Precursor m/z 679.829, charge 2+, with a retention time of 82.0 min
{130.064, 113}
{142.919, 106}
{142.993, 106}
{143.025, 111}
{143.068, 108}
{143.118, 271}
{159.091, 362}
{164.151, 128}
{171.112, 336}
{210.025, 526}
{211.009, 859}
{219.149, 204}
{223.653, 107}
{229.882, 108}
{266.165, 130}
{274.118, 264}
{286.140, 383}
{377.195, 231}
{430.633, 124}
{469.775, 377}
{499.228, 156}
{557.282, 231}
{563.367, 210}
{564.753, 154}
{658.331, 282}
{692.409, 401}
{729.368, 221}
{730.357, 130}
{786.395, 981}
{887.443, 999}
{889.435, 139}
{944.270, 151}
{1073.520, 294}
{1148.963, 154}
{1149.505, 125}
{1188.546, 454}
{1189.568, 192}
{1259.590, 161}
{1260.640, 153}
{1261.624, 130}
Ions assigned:
143.118	a2
159.091	Imm-W
171.112	b2
266.165	y2
286.140	b3
377.195	y3-17
557.282	y4
658.331	y5
729.368	y6
786.395	y7
887.443	y8
1073.520	y9
1188.546	y10
1259.590	y11
Match: VADWTGATYQDK[Label:2H(4)], probability 99%
Chemical formula: C60H83[2H]4N15O21
Calculated monoisotopic mass: 1357.6452 Da
Explained intensity: 50%
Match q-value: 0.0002
Protein's organism: Homo sapiens

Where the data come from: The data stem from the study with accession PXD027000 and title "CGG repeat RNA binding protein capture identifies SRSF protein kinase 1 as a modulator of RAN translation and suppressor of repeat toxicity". Taxon: Homo sapiens. Triplex SILAC HEK293T, PP7-tagged RNA baits captured with PCP-3xFLAG on M2 FLAG beads; on-bead DTT reduction and trypsin digestion; 50 cm PepMap C18 nano-LC, 180 min gradient; Orbitrap Fusion. Recorded for this sample: strain: HEK293T; material: cells; extract: FLAG pull-down of PP7-tagged RNA. Proteins were proteolysed with trypsin. Acquisition: HCD on Orbitrap Fusion.